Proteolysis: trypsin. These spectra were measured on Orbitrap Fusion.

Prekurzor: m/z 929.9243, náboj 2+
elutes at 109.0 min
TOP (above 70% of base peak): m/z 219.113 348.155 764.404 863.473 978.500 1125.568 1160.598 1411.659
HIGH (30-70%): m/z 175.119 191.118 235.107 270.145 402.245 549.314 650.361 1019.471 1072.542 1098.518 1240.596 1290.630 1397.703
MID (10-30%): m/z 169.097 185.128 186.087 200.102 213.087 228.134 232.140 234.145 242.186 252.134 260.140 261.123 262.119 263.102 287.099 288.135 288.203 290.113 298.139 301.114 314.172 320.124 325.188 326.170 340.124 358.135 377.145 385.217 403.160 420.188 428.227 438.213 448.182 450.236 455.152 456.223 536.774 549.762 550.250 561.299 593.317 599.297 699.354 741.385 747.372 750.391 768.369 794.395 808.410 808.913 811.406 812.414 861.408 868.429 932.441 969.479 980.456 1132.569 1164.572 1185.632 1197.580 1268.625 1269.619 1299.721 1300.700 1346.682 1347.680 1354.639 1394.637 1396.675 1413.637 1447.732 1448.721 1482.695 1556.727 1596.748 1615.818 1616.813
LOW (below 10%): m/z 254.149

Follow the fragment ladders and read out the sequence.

Precursor m/z 929.9243 at 2+ works out to 1857.834 Da neutral mass.

y ions in order from the C-terminus, measured from water plus a proton (19.018):
y1 175.119: +156.101 = R
y2 288.203: +113.084 = L/I
y3 402.245: +114.042 = N
y4 549.314: +147.069 = F
y5 650.361: +101.047 = T
y6 764.404: +114.043 = N
y7 863.473: +99.069 = V
y8 978.500: +115.027 = D
y9 1125.568: +147.068 = F
y10 1240.596: +115.028 = D
y11 1354.639: +114.043 = N
y12 1411.659: +57.020 = G
y13 1482.695: +71.036 = A
y 1596.748: +114.053 = perhaps N, or G + G
Last y ion to whole peptide (MH+): 262.09 = a gap consistent with D + F, or M + M

b ions in order from the N-terminus, measured from a proton (1.007):
b2 263.102: +262.095 = a gap consistent with D + F, or M + M
b3 320.124: +57.022 = G
b4 377.145: +57.021 = G
b5 448.182: +71.037 = A

These singly charged ions give only part of the sequence: <gap 262.095>GGAGNDFDVNTFNLR. Mass does not tell L from I, so L stands for either.

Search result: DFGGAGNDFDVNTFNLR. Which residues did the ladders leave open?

DF accounts for the 262.095 gap (calc. 262.095).
Total: 1857.828 Da calculated, 1857.834 Da from the precursor.

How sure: 99%
Fragment ions: 764.404 is y6, 863.473 is y7, 1411.659 is y12, 978.500 is y8, 1125.568 is y9, 235.107 is a2, 1240.596 is y10, 175.119 is y1, 402.245 is y3, 650.361 is y5, 549.314 is y4, 1354.639 is y11, 377.145 is b4, 263.102 is b2, 747.372 is y6-NH3, 288.203 is y2, 448.182 is b5, 1482.695 is y13, 320.124 is b3, 1394.637 is y12-NH3, 262.119 is internal-FGG, 358.135 is internal-AGND, 1596.748 is y15, 420.188 is a5, 385.217 is y3-NH3, 287.099 is internal-GND, 186.087 is internal-GGA
Likely also present: LKPATWPEALSAAATAMK/2 at m/z 929.00, with 242.186 is b2, 450.236 is y4, 1160.598 is y12, 1346.682 is y13, 1447.732 is y14, 1615.818 is y16